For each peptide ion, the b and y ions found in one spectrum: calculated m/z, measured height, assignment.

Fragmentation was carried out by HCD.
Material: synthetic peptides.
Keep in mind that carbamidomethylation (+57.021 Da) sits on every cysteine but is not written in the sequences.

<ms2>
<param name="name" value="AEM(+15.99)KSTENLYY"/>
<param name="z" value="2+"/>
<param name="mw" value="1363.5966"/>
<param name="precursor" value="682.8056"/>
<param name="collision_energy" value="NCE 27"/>
<Mz>182.081 201.087 345.145 348.122 397.173 454.195 458.229 476.217 510.737 563.249 592.269 647.287 664.297 793.340 802.362 889.394 907.383 1017.489 1020.467 1164.524 1183.530</Mz>
<i>380 160 1000 100 20 540 40 60 470 50 50 20 40 160 20 40 630 40 940 40 90</i>
<ion>"y1" "b2" "y2" "b3" "b7(2+)" "b8(2+)" "y3" "b4" "b9(2+)" "b5" "b10(2+)" "y10(2+)" "b6" "b7" "y6" "y7" "b8" "y8" "b9" "y9" "b10"</ion>
</ms2>

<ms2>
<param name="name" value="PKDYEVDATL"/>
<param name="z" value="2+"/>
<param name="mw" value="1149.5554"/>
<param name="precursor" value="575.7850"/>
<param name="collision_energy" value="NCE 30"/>
<Mz>132.102 226.155 233.150 341.182 424.195 459.714 504.245 510.238 527.259 633.288 732.356 847.383 918.420 1019.468</Mz>
<i>850 230 1000 200 310 120 70 170 60 210 400 350 710 610</i>
<ion>"y1" "b2" "y2" "b3" "b7(2+)" "b8(2+)" "b4" "b9(2+)" "y9(2+)" "b5" "b6" "b7" "b8" "b9"</ion>
</ms2>

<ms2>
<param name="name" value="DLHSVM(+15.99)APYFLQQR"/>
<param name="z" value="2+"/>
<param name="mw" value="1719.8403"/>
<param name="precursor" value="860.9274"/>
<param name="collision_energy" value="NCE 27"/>
<Mz>175.119 229.118 303.178 366.177 431.236 434.205 453.209 544.320 552.278 585.292 691.389 699.313 746.872 770.350 803.414 854.452 951.505 1022.542 1030.466 1169.577 1177.535 1268.646 1290.619 1355.678 1418.677 1546.736</Mz>
<i>110 10 90 900 150 10 480 110 260 10 110 330 1000 390 180 70 880 460 40 560 50 280 40 500 30 20</i>
<ion>"y1" "b2" "y2" "b3" "y3" "b8(2+)" "b4" "y4" "b5" "y9(2+)" "y5" "b6" "y12(2+)" "b7" "y13(2+)" "y6" "y7" "y8" "b9" "y9" "b10" "y10" "b11" "y11" "b12" "b13"</ion>
</ms2>